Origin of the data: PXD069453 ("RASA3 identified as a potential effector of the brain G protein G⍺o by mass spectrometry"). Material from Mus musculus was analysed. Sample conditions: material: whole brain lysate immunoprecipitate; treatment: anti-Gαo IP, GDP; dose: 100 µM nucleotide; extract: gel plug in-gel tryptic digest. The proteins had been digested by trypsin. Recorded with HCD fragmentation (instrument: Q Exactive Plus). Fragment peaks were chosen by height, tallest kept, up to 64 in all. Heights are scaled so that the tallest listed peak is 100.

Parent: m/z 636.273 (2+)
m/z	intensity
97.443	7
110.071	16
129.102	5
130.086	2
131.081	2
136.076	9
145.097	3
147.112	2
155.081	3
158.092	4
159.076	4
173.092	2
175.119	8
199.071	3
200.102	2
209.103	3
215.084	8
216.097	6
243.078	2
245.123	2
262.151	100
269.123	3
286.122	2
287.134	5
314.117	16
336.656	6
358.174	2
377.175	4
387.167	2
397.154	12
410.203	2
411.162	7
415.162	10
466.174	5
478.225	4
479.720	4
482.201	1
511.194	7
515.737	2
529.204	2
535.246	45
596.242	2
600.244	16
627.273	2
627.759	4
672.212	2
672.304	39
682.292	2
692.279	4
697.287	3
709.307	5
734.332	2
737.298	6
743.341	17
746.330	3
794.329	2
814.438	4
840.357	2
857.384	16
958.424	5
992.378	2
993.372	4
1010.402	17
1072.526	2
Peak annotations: 175.12 is y1 +R; 262.15 is y2 +S; 377.18 is y3 +D; 478.23 is y4 +T; 535.25 is y5 +G; 672.30 is y6 +H; 336.66 is y6^2; 743.34 is y7 +A; 857.38 is y8 +N; 958.42 is y9 +T; 479.72 is y9^2; 243.08 is b2 +C(pyrocam)V; 314.12 is b3 +A; 415.16 is b4 +T; 529.20 is b5 +N; 600.24 is b6 +A; 737.30 is b7 +H; 794.33 is b8 +G; 1010.40 is b10 +TD; 158.09 is y1-NH3; 245.12 is y2-NH3; 840.36 is y8-NH3; 397.15 is b4-H2O; 511.19 is b5-H2O; 992.38 is b10-H2O; 993.37 is b10-NH3; 215.08 is a2; 286.12 is a3; 387.17 is a4; 709.31 is a7; 627.27 is p-H2O^2; 627.76 is p-NH3^2; 131.08 is int. GT-CO; 145.10 is int. AT-CO; 155.08 is int. AT-H2O; 159.08 is int. GT; 173.09 is int. AT; 209.10 is int. AH; 216.10 is int. TN; 269.12 is int. ATN-H2O; 287.13 is int. ATN; 358.17 is int. ATNA; 411.16 is int. HGTD; 110.07 is imm H
Sequence: C(pyrocam)VATNAHGTDSR 75%
Precursor neutral mass: 1270.531 Da